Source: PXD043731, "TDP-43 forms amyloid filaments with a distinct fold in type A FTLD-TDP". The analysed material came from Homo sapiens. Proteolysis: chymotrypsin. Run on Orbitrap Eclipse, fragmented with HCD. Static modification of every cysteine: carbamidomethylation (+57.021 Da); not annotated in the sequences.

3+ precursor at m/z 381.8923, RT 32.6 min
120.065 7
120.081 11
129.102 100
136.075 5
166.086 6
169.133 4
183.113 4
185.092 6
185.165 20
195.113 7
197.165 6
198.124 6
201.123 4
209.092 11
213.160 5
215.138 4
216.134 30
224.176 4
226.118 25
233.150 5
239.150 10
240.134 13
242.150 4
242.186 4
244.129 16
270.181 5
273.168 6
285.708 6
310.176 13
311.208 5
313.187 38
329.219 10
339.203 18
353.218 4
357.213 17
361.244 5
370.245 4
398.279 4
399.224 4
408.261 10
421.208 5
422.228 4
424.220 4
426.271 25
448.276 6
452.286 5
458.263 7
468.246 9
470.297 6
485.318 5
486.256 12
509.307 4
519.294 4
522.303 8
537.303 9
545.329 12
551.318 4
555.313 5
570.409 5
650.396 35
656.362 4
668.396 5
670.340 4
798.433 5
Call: LDKLEPSKIT (confident)
Modifications: none
Formula: C51H90N12O17
Calculated monoisotopic mass: 1142.6547 Da
Precursor error: +0.3 ppm
Backbone bonds with an ion: 7 of 9
Protein's organism: Homo sapiens
Precursor neutral mass: 1142.655 Da
Termini: one end was not made by the enzyme
Fragment ions:
120.07 → y1
201.12 → a2
215.14 → y2-H2O
233.15 → y2
273.17 → y5++
329.22 → a3
339.20 → b3-H2O
357.21 → b3
361.24 → y3
448.28 → y4
452.29 → b4-H2O
470.30 → b4
545.33 → y5
656.36 → y6-H2O